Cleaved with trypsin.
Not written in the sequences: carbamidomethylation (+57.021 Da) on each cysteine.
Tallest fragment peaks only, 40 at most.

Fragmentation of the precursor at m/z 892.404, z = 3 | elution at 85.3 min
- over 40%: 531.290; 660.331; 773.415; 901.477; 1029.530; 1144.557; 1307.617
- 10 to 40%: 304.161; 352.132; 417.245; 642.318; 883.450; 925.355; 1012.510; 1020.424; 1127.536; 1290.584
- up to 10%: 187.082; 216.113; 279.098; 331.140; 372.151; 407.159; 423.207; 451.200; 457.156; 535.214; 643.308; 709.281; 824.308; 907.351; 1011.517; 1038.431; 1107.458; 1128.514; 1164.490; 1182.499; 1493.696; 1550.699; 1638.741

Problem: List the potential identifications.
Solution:
1. MGYVEEDTLSGWYDQQIENLER (99%)

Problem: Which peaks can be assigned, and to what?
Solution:
| m/z | ion |
|---|---|
| 279.10 | internal-YD |
| 304.16 | y2 |
| 331.14 | internal-SGW |
| 352.13 | b3 |
| 372.15 | internal-DQQ |
| 417.25 | y3 |
| 423.21 | a4 |
| 451.20 | b4 |
| 531.29 | y4 |
| 535.21 | internal-YDQQ |
| 642.32 | y5-18 |
| 643.31 | y5-17 |
| 660.33 | y5 |
| 709.28 | b6 |
| 773.42 | y6 |
| 824.31 | b7 |
| 883.45 | y7-18 |
| 901.48 | y7 |
| 907.35 | b8-18 |
| 925.36 | b8 |
| 1011.52 | y8-18 |
| 1012.51 | y8-17 |
| 1020.42 | b9-18 |
| 1029.53 | y8 |
| 1038.43 | b9 |
| 1107.46 | b10-18 |
| 1127.54 | y9-17 |
| 1144.56 | y9 |
| 1164.49 | b11-18 |
| 1182.50 | b11 |
| 1290.58 | y10-17 |
| 1307.62 | y10 |
| 1493.70 | y11 |
| 1550.70 | y12 |

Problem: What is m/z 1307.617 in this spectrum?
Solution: The peak at m/z 1307.617 is the ion y10, which here means the last 10 residues (YDQQIENLER), charge 1+.